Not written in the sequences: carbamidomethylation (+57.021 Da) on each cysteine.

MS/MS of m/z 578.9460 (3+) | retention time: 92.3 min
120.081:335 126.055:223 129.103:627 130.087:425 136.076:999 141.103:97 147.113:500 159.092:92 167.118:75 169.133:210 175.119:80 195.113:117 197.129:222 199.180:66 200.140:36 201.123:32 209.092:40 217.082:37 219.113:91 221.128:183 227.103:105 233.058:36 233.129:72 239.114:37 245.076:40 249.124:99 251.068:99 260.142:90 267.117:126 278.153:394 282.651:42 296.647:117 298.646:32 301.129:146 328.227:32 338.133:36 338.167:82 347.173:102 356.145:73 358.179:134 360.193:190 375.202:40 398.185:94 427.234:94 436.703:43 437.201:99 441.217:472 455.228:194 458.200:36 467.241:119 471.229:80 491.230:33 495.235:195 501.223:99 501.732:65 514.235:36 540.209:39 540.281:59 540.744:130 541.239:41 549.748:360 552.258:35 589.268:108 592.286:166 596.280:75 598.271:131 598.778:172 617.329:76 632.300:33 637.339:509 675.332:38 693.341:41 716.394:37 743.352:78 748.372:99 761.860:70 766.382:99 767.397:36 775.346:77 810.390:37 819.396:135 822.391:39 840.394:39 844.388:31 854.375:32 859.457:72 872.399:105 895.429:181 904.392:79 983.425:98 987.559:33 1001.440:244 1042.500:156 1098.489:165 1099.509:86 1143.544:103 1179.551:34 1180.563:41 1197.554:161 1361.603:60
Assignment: PPPYHTFEEPVYMK
Chance of being right: 99%
Other contenders: -
Mods: none | Mass error: +2.2 ppm | Matched intensity: 75% | Backbone bonds with an ion: 12 of 13 | Species: Homo sapiens | Precursor neutral mass: 1733.816 Da | Order not fixed by the main ion series: P3-Y4
Identified fragments:
| m/z | ion |
|---|---|
| 147.113 | y1 |
| 278.153 | y2 |
| 441.217 | y3 |
| 540.281 | y4 |
| 637.339 | y5 |
| 766.382 | y6 |
| 895.429 | y7 |
| 1042.500 | y8 |
| 1143.544 | y9 |
| 819.396 | y13^2+ |
| 195.113 | b2 |
| 455.228 | b4 |
| 592.286 | b5 |
| 296.647 | b5^2+ |
| 693.341 | b6 |
| 347.173 | b6^2+ |
| 840.394 | b7 |
| 1098.489 | b9 |
| 549.748 | b9^2+ |
| 598.271 | b10^2+ |
| 129.103 | y1-H2O |
| 130.087 | y1-NH3 |
| 260.142 | y2-H2O |
| 748.372 | y6-H2O |
| 632.300 | y10-NH3^2+ |
| 761.860 | y12-H2O^2+ |
| 810.390 | y13-H2O^2+ |
| 675.332 | b6-H2O |
| 338.167 | b6-H2O^2+ |
| 822.391 | b7-H2O |
| 540.744 | b9-H2O^2+ |
| 589.268 | b10-H2O^2+ |
| 167.118 | a2 |
| 427.234 | a4 |
| 169.133 | internal PV-CO |
| 197.129 | internal PV |
| 209.092 | internal EP-H2O |
| 221.128 | internal TF-CO |
| 227.103 | internal EP |
| 239.114 | internal HT |
| 249.124 | internal TF |
| 301.129 | internal YH |
| 338.133 | internal EEP-H2O |
| 356.145 | internal EEP |
| 358.179 | internal PPY |
| 360.193 | internal PVY |
| 398.185 | internal PYH |
| 491.230 | internal PVYM |
| 495.235 | internal PPYH |
| 596.280 | internal PPYHT |
| 743.352 | internal PPYHTF |
| 775.346 | internal PYHTFE |
| 120.081 | immonium F |
| 136.076 | immonium Y |
| 598.778 | b10^2+ isotope |

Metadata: The analysed material came from Homo sapiens. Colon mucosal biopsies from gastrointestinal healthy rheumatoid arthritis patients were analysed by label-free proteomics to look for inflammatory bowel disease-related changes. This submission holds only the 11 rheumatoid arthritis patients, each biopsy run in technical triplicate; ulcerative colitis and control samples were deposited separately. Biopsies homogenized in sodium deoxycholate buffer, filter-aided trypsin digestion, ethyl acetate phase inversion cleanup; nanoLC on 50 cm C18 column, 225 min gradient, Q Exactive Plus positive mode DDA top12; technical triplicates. Recorded for this sample: material: colon mucosa biopsy; clinical group: rheumatoid arthritis, gastrointestinal healthy; method: label-free LC-MS/MS, Q Exactive Plus, positive DDA. Acquired with HCD fragmentation.